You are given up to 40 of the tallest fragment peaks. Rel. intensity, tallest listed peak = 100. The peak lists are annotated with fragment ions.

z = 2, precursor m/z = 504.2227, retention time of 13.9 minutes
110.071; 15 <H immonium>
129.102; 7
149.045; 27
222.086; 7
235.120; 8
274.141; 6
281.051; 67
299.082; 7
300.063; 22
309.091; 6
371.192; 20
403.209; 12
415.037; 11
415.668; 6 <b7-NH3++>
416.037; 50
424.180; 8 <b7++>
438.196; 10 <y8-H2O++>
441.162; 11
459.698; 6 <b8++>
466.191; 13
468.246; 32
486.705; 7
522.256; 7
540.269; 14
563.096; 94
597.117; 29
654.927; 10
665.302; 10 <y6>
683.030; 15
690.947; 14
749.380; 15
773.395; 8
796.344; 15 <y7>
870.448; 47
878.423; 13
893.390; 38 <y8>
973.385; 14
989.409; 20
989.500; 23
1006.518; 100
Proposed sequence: NPMEHTHAA [0.90]
Modifications: none | Chemical formula: C41H62N14O14S | Theoretical neutral mass: 1006.4291 Da | Error: +1.8 ppm | Backbone bonds with an ion: 5 of 8 | Organism: Homo sapiens | Measured neutral mass: 1006.431 Da
Apparently also in the isolation window: HPPAHPPPSA (2+, m/z 504.26): 235.12 b2 | 274.14 y3 | 371.19 y4 | 403.21 b4 | 468.25 y5 | 540.27 b5 | 773.40 y8 | 870.45 y9

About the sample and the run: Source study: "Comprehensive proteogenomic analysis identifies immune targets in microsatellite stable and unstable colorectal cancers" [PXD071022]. The sample analysed here came from Homo sapiens. Which protease was used? None; the peptides were measured undigested. The mass spectrometer used for acquisition was Orbitrap Ascend.